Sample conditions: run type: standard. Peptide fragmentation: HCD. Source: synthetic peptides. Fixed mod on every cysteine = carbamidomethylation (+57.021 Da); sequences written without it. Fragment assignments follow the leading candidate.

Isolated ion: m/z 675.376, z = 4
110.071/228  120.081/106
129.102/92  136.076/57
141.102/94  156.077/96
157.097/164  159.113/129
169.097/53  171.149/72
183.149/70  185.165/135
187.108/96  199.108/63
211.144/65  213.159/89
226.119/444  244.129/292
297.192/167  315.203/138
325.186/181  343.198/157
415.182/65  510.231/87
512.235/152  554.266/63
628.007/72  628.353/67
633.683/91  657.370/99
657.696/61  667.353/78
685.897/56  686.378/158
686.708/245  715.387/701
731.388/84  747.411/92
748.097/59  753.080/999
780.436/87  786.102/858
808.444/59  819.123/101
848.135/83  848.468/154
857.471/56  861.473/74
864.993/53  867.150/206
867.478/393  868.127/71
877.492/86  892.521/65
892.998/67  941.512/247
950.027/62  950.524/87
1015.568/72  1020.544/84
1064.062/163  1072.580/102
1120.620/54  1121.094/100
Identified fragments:
415.18 → y4
512.24 → y5 +P
731.39 → y13^2
950.03 → y17^2
633.68 → y17^3
657.37 → y18^3 +A
686.38 → y19^3 +S
1072.58 → y20^2 +S
715.39 → y20^3
753.08 → y21^3 +L
786.10 → y22^3 +V
819.12 → y23^3 +V
848.14 → y24^3 +S
867.15 → y25^3 +G
157.10 → b2 +VG
244.13 → b3 +S
343.20 → b4 +V
857.47 → y15-NH3^2
941.51 → y17-NH3^2
1020.54 → y19-NH3^2
1064.06 → y20-NH3^2
226.12 → b3-H2O
325.19 → b4-H2O
950.52 → b11-H2O
129.10 → a2
315.20 → a4
141.10 → int(AP-CO)
159.11 → int(SV-CO)
169.10 → int(AP)
185.17 → int(VL-CO)
187.11 → int(SV)
213.16 → int(VL)
686.71 → y19^3+i
848.47 → y24^3+i
867.48 → y25^3+i
Call: VGSVVLSSAPALRPRLGPCLRPPPSD
Reliability: 0.90
Not ruled out: none in contention
Formula: C118H200N36O34S; Theoretical neutral mass: 2697.4748 Da; Matched intensity: 76%; Cleavages seen: 12 of 25; Measured neutral mass: 2697.475 Da; Order taken from the database: P10-R13, P14-R21, P23-D26